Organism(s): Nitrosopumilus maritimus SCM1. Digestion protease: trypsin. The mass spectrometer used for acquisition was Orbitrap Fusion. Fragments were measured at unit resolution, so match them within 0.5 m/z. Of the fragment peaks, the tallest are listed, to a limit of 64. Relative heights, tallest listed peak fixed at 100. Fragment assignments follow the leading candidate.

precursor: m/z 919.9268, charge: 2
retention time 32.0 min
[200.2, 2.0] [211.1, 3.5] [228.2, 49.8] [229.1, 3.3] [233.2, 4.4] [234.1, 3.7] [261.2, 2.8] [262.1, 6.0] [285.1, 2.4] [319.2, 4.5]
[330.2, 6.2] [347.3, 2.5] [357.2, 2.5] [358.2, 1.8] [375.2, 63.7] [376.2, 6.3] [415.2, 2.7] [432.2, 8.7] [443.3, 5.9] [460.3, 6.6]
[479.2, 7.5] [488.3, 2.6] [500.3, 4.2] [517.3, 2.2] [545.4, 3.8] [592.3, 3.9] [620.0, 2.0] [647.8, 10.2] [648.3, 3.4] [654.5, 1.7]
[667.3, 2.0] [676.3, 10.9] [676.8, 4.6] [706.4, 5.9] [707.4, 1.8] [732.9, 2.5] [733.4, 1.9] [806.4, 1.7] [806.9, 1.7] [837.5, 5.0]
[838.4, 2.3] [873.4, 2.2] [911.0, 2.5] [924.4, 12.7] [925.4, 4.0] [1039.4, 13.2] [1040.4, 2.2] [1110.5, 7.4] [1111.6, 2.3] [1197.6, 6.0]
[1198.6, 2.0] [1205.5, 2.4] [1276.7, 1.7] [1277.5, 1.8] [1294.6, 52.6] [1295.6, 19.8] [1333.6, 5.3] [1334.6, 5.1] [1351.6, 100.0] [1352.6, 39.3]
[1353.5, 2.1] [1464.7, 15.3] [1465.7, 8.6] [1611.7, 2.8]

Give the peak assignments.
y2: 262.1
y3: 319.2
y4: 479.2
y5: 592.3
y6: 706.4
y7: 837.5
y8: 924.4
y9: 1039.4
y10: 1110.5
y11: 1197.6
y12: 1294.6
y12++: 647.8
y13: 1351.6
y13++: 676.3
y14: 1464.7
y14++: 732.9
y15: 1611.7
b2: 228.2
b3: 375.2
b4: 488.3
b5: 545.4
y12-H2O: 1276.7
y13-H2O: 1333.6
y13-H2O++: 667.3
b2-NH3: 211.1
b3-H2O: 357.2
a2: 200.2
a3: 347.3
a4: 460.3
a5: 517.3
prec-H2O++: 911.0
b3 iso1: 376.2
y6 iso1: 707.4
y7 iso1: 838.4
y8 iso1: 925.4
y9 iso1: 1040.4
y10 iso1: 1111.6
y11 iso1: 1198.6
y12 iso1: 1295.6
y13 iso1: 1352.6
y14 iso1: 1465.7

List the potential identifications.
1) INFIGPSADSMNLC[+57.0215]GDK, firm